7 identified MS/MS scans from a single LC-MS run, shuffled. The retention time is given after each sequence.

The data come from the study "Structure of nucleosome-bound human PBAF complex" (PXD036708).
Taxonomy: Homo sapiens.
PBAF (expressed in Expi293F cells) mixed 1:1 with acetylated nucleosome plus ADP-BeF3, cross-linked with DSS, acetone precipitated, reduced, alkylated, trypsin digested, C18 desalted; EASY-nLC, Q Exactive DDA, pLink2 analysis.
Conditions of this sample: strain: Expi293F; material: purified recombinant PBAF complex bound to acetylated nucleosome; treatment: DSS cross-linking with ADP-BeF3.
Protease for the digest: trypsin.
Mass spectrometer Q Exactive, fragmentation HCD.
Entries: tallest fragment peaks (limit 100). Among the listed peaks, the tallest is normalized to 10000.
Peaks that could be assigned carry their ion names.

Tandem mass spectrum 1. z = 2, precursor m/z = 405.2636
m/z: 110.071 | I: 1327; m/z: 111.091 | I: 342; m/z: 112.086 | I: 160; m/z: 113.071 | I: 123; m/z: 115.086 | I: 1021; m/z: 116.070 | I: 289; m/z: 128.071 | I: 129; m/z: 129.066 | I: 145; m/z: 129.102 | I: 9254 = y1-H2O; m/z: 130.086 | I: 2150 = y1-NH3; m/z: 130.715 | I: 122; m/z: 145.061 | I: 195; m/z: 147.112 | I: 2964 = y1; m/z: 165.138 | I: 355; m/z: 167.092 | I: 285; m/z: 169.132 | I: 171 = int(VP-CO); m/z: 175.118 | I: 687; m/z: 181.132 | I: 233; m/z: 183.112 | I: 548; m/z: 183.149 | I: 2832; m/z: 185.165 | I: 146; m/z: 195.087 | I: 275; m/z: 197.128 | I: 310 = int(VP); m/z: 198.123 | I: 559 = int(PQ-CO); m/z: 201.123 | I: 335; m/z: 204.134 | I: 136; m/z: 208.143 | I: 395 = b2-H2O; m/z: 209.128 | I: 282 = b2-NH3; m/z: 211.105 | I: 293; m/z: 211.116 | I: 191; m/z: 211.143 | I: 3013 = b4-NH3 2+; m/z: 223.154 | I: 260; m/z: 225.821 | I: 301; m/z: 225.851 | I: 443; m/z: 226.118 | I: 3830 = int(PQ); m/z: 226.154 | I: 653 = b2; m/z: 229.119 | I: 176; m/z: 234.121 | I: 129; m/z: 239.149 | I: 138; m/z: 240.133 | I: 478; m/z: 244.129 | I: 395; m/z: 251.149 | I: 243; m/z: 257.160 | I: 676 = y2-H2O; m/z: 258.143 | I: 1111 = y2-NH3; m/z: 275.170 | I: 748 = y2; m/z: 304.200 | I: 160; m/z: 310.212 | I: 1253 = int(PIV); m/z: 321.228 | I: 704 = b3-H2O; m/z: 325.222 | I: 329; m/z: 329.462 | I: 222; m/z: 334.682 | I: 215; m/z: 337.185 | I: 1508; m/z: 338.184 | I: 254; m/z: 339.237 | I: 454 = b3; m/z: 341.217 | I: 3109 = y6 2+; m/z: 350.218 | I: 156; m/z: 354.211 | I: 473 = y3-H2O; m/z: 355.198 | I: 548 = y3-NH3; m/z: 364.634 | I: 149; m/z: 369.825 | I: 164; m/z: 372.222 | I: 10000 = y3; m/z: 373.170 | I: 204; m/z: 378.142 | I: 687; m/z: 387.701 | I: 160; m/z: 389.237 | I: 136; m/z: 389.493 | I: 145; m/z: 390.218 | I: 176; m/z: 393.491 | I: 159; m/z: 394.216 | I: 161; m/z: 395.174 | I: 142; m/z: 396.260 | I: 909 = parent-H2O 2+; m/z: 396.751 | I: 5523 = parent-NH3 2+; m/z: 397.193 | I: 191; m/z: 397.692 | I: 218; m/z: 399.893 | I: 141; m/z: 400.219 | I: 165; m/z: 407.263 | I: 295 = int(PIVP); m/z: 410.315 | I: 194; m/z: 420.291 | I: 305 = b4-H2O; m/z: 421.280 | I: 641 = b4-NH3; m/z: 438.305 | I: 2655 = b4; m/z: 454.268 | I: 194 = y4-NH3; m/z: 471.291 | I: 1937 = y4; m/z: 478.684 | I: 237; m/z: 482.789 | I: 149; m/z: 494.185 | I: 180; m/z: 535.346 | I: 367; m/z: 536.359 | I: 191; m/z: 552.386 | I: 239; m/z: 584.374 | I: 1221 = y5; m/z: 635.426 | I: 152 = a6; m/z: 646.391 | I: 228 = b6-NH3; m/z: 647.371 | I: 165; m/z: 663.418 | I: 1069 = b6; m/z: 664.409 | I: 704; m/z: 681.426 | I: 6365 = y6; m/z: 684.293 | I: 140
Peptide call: KPIVPQK [0.99]
Recorded at 11.3 min

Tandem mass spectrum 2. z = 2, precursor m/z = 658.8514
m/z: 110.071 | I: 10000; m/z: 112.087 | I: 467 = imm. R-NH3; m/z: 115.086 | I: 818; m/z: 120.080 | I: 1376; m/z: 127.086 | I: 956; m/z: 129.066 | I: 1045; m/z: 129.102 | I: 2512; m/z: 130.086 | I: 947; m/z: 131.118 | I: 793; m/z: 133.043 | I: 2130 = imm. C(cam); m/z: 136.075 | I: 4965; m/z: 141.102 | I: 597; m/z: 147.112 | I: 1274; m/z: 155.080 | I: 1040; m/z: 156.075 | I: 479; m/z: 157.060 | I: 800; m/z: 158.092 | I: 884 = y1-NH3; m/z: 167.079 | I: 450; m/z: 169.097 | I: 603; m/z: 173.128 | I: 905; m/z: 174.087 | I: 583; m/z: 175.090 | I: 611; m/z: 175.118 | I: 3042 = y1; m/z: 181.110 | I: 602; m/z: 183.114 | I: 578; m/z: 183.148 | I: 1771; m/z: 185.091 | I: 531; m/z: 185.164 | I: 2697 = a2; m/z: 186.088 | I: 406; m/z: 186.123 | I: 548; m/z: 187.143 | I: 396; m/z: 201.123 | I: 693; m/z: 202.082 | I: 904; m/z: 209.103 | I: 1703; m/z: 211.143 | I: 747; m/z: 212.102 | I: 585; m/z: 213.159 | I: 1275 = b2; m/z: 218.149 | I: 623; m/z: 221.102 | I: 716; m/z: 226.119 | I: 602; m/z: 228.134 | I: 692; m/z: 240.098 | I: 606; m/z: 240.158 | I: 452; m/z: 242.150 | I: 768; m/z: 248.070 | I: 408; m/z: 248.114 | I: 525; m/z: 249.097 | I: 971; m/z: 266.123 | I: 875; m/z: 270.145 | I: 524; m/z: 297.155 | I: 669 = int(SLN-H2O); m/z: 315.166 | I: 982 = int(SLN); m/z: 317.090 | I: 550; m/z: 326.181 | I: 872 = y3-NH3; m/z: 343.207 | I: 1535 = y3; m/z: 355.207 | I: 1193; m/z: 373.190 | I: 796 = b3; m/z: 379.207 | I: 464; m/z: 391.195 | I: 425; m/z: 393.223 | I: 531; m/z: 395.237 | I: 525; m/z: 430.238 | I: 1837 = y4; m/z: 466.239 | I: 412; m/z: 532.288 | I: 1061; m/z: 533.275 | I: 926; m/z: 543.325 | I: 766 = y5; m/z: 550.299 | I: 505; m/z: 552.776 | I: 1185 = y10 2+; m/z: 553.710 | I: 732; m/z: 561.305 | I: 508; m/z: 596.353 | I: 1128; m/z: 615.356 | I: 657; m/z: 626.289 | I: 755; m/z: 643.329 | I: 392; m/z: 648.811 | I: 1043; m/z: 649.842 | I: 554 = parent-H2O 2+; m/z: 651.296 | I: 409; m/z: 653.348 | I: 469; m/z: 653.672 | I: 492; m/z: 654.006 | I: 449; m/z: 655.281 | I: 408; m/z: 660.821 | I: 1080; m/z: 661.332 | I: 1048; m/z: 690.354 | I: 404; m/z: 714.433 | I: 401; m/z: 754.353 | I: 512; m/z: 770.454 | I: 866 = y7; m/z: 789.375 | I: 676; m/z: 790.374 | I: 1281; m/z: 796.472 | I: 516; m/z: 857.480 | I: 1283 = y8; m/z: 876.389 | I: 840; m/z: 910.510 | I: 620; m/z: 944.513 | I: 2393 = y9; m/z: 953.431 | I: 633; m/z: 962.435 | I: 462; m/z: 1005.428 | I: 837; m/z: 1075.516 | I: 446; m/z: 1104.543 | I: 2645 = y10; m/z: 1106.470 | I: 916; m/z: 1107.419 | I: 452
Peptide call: VLC[+57.0215]SSLNLSPAR [0.99]
Recorded at 51.8 min

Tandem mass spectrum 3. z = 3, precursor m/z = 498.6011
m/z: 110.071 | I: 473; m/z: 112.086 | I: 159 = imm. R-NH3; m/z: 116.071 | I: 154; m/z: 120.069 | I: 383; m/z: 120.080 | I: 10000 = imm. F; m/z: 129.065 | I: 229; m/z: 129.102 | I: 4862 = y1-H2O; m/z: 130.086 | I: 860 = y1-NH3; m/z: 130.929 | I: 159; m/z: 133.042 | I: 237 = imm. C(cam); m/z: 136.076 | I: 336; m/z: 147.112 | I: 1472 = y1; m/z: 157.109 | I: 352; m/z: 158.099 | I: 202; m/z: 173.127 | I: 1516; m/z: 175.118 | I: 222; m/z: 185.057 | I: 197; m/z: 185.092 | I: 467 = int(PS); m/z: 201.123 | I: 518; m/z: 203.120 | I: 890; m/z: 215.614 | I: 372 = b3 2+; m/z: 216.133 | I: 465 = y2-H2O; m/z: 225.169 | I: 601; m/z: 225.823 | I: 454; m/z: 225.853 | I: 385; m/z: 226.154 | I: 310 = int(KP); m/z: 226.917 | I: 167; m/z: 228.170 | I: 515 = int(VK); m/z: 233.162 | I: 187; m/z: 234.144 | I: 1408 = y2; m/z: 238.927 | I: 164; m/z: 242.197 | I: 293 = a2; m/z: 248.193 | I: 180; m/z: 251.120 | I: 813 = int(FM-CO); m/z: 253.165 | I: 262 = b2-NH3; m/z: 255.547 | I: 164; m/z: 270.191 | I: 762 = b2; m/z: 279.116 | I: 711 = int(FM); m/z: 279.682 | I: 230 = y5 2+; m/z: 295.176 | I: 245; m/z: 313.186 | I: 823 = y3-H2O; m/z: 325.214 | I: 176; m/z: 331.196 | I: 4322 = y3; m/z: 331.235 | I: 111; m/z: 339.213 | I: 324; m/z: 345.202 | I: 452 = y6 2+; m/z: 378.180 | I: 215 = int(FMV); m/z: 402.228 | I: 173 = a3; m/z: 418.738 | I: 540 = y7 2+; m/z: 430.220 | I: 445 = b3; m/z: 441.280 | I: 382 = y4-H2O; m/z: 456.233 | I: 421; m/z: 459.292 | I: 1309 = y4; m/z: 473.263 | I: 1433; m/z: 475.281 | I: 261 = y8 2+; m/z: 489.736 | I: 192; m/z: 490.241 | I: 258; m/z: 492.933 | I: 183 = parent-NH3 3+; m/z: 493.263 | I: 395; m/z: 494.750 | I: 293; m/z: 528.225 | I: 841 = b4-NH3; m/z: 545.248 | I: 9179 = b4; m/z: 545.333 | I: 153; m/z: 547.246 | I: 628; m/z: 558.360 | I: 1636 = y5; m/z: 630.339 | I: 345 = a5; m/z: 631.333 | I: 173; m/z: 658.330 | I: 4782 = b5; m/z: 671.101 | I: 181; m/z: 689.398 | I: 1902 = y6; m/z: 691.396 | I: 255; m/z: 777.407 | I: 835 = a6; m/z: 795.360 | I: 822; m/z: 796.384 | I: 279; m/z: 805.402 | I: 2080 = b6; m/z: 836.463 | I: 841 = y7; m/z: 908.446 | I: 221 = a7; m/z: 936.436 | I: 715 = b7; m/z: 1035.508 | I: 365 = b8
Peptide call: RLC[+57.0215]DLFMVKPSK [0.99]
Recorded at 44.5 min

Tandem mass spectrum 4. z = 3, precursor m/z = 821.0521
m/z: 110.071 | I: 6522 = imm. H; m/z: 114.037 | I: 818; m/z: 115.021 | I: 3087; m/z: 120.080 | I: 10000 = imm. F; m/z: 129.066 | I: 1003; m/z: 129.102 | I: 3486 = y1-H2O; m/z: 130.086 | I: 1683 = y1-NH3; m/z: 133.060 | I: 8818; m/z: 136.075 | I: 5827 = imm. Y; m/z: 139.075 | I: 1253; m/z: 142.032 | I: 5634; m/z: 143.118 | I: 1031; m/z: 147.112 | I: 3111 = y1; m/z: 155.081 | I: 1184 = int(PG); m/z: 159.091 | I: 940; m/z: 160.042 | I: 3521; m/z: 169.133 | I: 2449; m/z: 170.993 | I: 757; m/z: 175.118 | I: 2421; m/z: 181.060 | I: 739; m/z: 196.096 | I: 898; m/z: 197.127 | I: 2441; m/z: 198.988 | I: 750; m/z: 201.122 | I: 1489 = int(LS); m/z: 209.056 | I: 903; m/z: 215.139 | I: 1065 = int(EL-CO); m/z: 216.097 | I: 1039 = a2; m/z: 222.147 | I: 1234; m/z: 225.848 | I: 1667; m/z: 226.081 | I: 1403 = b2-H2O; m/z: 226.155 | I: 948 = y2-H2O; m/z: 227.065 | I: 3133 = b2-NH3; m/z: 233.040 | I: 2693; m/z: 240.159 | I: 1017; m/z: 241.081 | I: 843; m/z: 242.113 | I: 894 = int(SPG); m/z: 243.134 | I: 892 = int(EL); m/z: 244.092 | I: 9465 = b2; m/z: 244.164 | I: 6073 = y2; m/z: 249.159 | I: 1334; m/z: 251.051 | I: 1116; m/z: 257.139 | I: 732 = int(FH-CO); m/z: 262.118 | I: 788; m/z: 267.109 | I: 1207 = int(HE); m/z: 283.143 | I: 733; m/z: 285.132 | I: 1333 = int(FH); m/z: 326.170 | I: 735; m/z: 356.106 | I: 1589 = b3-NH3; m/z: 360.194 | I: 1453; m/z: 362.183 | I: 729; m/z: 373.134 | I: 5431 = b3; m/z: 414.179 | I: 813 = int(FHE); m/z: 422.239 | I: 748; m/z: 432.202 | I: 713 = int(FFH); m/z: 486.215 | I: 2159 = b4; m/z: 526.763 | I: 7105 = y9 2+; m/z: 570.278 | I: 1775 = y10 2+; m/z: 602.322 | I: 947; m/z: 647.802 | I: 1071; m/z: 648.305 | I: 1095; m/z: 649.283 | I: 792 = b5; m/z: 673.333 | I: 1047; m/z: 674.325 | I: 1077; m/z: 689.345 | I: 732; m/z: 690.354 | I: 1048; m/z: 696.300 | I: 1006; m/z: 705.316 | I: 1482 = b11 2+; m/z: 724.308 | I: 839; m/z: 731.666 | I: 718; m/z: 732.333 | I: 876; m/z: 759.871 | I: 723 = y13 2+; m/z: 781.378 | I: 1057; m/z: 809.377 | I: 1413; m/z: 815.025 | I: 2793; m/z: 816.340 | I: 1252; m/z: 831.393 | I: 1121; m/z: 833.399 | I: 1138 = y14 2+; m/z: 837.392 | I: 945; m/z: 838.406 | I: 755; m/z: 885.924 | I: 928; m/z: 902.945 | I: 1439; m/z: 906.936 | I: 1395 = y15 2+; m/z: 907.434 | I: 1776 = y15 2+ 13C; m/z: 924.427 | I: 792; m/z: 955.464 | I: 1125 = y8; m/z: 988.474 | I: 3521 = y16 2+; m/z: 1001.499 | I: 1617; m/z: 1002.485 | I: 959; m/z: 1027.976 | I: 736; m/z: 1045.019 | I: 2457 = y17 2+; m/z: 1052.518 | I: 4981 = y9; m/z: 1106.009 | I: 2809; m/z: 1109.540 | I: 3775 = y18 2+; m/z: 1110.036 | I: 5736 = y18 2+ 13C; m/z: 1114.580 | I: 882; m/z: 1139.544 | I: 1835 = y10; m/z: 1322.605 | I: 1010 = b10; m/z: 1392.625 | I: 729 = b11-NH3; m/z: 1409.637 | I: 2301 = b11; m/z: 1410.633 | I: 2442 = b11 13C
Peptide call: DQELYFFHELSPGSC[+57.0215]FFLPK [0.99]
Recorded at 111.5 min

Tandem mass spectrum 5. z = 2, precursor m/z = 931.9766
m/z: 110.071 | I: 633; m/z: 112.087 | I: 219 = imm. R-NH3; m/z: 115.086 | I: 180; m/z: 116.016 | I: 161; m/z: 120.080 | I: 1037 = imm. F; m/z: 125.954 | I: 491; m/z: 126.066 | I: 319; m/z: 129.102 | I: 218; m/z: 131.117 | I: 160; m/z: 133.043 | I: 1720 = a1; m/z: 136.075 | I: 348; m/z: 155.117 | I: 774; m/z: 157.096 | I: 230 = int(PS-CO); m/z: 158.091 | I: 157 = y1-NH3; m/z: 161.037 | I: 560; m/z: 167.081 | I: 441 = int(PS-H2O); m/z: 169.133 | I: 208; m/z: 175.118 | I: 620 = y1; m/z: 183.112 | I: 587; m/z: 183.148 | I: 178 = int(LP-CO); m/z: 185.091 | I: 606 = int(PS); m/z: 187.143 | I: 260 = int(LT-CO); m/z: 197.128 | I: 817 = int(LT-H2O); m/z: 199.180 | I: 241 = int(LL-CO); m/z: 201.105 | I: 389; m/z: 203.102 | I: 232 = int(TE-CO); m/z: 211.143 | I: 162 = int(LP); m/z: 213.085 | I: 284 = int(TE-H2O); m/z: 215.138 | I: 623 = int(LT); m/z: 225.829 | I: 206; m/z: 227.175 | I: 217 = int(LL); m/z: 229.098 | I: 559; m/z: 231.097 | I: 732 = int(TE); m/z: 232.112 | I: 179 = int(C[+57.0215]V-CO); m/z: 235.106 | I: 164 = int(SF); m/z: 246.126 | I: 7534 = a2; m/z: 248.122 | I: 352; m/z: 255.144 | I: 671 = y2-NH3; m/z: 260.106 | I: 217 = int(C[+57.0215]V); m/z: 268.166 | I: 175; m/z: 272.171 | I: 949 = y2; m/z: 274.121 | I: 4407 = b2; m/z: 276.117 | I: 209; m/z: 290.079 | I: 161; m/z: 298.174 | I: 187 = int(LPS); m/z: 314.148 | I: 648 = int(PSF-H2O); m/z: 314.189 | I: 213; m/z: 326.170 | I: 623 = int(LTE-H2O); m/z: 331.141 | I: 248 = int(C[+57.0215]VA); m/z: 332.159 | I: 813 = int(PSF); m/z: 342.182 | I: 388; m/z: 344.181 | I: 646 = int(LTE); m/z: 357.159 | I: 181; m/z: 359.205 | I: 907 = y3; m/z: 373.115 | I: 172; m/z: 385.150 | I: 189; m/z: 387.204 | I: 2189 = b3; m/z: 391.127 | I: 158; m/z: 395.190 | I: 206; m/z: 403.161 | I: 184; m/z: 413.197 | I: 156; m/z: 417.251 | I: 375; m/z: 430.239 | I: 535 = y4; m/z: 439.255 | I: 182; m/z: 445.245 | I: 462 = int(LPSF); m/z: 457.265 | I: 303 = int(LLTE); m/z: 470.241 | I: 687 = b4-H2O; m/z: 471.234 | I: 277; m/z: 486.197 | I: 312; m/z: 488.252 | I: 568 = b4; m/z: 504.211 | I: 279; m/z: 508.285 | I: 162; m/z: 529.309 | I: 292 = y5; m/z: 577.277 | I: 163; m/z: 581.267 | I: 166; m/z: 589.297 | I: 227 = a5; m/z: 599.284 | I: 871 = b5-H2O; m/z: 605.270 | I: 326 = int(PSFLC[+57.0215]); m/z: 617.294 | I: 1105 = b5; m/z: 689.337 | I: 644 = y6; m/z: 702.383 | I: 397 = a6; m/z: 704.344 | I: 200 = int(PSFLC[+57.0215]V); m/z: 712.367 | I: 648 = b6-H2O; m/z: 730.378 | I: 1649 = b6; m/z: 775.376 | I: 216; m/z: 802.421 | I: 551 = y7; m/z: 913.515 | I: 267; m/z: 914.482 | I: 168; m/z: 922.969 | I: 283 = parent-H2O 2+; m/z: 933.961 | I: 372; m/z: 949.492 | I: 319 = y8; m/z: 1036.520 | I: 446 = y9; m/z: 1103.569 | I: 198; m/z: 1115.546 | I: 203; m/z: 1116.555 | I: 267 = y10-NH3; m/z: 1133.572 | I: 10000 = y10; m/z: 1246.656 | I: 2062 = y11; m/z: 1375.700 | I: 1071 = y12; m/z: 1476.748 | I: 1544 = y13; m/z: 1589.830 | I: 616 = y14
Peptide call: C[+57.0215]LLTELPSFLC[+57.0215]VASPR [0.99]
Recorded at 111.6 min

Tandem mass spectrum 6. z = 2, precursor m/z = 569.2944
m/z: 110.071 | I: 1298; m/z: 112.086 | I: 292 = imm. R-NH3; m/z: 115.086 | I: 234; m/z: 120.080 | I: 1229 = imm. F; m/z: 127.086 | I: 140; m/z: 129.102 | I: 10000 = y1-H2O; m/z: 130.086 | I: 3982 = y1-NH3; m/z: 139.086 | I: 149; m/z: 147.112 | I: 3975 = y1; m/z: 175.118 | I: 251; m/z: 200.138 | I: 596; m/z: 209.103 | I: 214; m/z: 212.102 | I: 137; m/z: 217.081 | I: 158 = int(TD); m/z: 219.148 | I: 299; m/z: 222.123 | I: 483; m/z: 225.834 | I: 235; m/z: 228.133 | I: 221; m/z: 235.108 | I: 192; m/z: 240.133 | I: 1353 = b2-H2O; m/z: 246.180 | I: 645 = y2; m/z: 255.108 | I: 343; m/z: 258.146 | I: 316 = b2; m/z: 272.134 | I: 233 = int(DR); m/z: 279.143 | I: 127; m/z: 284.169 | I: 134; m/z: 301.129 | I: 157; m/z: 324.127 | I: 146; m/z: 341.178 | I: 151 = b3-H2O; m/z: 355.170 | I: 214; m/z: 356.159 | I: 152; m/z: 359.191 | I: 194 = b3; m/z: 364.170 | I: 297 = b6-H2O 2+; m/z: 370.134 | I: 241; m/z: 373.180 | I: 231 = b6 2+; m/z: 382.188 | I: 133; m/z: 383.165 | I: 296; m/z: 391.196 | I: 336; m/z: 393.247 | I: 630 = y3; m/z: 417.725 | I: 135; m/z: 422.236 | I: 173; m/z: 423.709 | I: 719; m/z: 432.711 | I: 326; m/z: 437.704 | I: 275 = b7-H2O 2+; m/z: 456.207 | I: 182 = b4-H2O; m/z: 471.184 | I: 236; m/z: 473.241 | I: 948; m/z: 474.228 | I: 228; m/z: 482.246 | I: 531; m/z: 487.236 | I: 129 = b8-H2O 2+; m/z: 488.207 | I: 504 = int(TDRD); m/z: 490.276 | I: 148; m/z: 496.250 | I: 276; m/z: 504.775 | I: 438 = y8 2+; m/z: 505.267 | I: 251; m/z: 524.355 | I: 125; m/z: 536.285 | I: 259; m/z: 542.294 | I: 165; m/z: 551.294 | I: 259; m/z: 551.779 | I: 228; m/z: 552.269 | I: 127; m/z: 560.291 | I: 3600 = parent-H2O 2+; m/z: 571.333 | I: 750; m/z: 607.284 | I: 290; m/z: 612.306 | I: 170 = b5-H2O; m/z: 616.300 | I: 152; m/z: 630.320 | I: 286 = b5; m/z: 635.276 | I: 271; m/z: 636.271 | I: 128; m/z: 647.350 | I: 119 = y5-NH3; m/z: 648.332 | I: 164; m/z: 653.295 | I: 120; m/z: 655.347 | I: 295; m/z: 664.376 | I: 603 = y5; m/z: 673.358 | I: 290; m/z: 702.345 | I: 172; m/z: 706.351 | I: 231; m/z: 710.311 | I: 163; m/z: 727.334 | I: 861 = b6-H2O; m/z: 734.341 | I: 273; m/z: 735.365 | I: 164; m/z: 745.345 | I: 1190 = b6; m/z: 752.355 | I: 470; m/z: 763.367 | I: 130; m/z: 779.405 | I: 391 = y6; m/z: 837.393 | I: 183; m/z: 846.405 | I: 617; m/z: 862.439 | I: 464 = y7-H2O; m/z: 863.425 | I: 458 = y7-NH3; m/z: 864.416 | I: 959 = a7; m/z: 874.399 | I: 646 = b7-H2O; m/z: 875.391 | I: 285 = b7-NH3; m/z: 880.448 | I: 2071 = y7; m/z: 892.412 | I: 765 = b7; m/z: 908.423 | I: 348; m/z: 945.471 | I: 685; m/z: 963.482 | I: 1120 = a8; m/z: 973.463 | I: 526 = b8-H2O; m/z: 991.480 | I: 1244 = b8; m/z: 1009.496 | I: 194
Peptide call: EKTDRDFVK [0.99]
Recorded at 13.9 min

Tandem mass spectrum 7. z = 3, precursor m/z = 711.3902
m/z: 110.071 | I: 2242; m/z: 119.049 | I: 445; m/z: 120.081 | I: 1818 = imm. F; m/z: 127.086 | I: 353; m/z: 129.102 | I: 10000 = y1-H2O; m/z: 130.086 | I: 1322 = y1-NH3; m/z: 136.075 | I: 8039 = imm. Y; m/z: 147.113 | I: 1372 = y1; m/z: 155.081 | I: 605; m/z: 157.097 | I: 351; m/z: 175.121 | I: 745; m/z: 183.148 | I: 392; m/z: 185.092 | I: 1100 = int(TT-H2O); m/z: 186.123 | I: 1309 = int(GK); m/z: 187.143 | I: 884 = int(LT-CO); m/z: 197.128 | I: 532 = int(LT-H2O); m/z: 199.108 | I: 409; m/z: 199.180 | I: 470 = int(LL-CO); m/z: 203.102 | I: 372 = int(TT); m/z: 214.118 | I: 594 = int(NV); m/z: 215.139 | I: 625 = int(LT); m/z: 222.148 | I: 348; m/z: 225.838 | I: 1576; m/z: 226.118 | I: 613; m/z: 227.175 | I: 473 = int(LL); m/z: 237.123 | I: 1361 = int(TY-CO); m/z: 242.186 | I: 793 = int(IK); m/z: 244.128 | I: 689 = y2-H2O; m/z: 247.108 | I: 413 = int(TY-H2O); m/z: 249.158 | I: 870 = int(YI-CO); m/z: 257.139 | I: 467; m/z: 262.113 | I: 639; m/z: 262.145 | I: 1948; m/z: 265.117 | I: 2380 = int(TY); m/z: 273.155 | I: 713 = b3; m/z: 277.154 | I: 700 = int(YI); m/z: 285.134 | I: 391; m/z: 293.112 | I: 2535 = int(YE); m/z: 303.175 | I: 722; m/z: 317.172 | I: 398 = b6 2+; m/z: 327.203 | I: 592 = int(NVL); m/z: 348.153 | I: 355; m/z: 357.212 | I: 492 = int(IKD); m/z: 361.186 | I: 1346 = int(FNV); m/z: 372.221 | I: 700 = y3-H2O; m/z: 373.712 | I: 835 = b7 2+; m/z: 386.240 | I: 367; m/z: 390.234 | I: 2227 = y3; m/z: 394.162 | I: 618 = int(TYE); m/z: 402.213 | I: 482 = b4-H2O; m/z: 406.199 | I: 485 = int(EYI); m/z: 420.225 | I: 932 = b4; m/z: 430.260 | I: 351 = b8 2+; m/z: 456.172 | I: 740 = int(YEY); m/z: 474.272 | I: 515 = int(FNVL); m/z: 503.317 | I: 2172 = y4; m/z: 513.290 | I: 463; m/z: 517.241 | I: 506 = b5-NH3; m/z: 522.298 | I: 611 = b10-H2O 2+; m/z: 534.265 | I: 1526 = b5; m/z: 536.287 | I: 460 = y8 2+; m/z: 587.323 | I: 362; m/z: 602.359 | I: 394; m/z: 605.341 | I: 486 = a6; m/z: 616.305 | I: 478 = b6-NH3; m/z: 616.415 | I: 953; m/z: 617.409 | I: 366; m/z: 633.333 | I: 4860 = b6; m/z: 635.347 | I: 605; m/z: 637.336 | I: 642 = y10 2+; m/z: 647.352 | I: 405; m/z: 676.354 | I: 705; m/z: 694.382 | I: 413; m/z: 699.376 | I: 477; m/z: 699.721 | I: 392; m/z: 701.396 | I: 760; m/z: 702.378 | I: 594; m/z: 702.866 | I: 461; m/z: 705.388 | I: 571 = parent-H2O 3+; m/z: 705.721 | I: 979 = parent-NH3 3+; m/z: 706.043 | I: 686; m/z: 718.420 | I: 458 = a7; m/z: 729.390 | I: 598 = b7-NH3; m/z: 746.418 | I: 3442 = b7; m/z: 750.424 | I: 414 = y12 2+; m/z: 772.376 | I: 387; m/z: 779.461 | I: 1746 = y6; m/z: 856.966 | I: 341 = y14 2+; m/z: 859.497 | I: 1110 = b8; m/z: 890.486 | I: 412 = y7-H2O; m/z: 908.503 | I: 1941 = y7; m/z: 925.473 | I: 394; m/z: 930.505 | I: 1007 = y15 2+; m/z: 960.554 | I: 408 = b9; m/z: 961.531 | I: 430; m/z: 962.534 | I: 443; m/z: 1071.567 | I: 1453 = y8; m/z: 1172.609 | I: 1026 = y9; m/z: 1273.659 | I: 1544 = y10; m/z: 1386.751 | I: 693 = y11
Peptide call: SGKFNVLLTTYEYIIKDK [0.99]
Recorded at 80.5 min